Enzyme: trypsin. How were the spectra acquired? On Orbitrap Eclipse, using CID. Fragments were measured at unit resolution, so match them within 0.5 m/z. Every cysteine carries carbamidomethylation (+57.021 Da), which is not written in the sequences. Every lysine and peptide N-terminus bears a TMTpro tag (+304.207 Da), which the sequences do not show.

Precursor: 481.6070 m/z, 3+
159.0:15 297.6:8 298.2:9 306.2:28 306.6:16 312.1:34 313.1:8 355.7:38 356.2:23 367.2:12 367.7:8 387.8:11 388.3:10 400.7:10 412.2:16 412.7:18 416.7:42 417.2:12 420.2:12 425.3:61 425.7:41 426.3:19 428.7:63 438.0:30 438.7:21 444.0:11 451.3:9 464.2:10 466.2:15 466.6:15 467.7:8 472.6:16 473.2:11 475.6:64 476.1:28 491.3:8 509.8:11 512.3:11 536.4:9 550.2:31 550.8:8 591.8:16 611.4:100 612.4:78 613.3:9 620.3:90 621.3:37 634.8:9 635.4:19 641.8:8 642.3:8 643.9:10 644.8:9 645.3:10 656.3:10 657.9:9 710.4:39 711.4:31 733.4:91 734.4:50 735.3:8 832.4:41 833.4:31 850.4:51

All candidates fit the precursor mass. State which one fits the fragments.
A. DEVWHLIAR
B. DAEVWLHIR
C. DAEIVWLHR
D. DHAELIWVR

DAEIVWLHR, choice C. Matching the b and y ions to the spectrum gives 4 for A, 7 for B, 14 for C and 4 for D.

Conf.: very high, 99%
Interpreted peaks: 159.0 = imm(W) | 306.2 = y4^2 | 312.1 = y2 | 355.7 = y5^2 | 367.2 = b4^2 | 412.7 = y6^2 | 416.7 = b5^2 | 420.2 = b1 | 425.3 = y3 | 475.6 = p-H2O^3 | 491.3 = b2 | 509.8 = b6^2 | 512.3 = y8^2 | 611.4 = y4 | 620.3 = b3 | 621.3 = b3 M+1 | 634.8 = b8^2 | 710.4 = y5 | 733.4 = b4 | 734.4 = b4 M+1 | 832.4 = b5